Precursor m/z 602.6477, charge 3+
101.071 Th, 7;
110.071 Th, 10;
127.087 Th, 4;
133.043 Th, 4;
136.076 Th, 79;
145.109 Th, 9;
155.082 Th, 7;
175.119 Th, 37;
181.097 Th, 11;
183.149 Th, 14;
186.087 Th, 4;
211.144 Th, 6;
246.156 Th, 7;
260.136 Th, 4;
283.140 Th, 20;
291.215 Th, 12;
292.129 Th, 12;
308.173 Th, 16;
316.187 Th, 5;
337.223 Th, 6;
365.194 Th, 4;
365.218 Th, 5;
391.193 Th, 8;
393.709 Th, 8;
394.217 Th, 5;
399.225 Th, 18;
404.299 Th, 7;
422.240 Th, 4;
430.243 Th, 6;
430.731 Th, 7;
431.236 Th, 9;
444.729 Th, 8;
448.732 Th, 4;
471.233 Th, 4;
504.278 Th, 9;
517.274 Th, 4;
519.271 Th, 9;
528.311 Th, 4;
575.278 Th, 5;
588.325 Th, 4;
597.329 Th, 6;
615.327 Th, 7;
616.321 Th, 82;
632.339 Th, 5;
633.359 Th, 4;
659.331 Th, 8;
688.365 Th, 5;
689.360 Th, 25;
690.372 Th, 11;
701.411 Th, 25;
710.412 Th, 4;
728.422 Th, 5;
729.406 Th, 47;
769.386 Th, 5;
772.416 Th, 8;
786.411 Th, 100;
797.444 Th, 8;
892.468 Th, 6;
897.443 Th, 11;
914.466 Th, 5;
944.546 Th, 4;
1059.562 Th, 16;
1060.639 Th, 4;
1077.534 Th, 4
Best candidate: [iTRAQ4plex]-YGPPGIYQPGQITDR 99%
Elemental formula: C79[13C]3H124N21[15N]O24 | Error: -0.9 ppm | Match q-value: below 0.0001 | Protein's organism: Mus musculus | Order taken from the database: P3-G5, T13-D14
Assignments: y1 175.12, y3 391.19, y4 504.28, y5 632.34, y6 689.36, y7 786.41, y7^2+ 393.71, y8 914.47, y9 1077.53, b1 308.17, b2 365.19, b5 616.32, b6 729.41, b7 892.47, y7-17 769.39, y8-17 897.44, y8-18^2+ 448.73, a5 588.33, a6 701.41, int(GP-28) 127.09, int(GP) 155.08, int(GQ) 186.09, int(QPG) 283.14, int(YQ) 292.13, int(PPGI) 365.22, Q immonium 101.07, Y immonium 136.08, tag ion 145.11

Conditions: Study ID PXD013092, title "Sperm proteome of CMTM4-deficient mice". Sample source (organism): Mus musculus. Sample details: material: sperm; itraq mix: Cmtm4 knockout and wild type. Protein digestion was performed with trypsin. Instrument of acquisition: Q Exactive.